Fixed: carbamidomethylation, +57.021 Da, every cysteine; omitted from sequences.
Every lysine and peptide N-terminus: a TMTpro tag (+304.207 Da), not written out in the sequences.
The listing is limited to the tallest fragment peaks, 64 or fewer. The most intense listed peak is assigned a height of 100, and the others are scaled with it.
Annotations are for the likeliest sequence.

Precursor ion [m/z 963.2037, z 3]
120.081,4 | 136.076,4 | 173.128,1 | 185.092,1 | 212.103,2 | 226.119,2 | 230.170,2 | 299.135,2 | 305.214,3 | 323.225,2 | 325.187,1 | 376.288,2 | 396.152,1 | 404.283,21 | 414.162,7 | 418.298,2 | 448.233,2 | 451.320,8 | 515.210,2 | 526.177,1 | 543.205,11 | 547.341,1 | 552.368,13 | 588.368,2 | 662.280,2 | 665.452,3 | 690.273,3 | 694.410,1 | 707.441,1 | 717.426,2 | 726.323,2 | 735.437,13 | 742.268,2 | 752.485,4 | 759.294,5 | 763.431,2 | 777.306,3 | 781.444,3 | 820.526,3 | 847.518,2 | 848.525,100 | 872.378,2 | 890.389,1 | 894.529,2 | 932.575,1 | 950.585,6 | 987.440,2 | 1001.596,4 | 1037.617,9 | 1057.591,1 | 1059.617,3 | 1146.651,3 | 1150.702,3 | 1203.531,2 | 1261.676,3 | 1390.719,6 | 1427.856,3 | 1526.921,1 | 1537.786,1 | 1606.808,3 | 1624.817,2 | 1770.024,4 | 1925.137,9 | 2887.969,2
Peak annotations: 451.320 [y1 +K], 552.368 [y2 +T], 665.452 [y3 +I], 752.485 [y4 +S], 950.585 [y6 +TP], 1037.617 [y7 +S], 1150.702 [y8 +L], 404.283 [b1 +V], 588.368 [b3 +PS], 735.437 [b4 +F], 848.525 [b5 +L], 1059.617 [b7 +PN], 1146.651 [b8 +S], 1261.676 [b9 +D], 1390.719 [b10 +E], 1537.786 [b11 +F], 1624.817 [b12 +S], 932.575 [y6-H2O], 717.426 [b4-H2O], 1606.808 [b12-H2O], 376.288 [a1], 707.441 [a4], 820.526 [a5], 185.092 [int PS], 212.103 [int PN], 299.135 [int PNS], 325.187 [int LPN], 414.162 [int PNSD], 543.205 [int PNSDE], 690.273 [int PNSDEF], 120.081 [imm(F)], 305.214 [tag ion]
Best hit: VPSFLPNSDEFSLLSTPSITK
Match confidence: very high
Not ruled out: none close
PTMs: only the fixed ones
Formula: C120[13C]14H213N25[15N]4O40
Mass error: +0.6 ppm
Source protein: A-kinase anchor protein 13 (Akap13, F1M3G7)
Residues: 2645-2665
Observed mass: 2886.589 Da

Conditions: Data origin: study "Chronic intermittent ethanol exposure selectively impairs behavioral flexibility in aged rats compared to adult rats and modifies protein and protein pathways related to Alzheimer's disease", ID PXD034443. This sample is of Rattus norvegicus origin. Digestion was done with trypsin. The mass spectrometer used for acquisition was Q Exactive HF.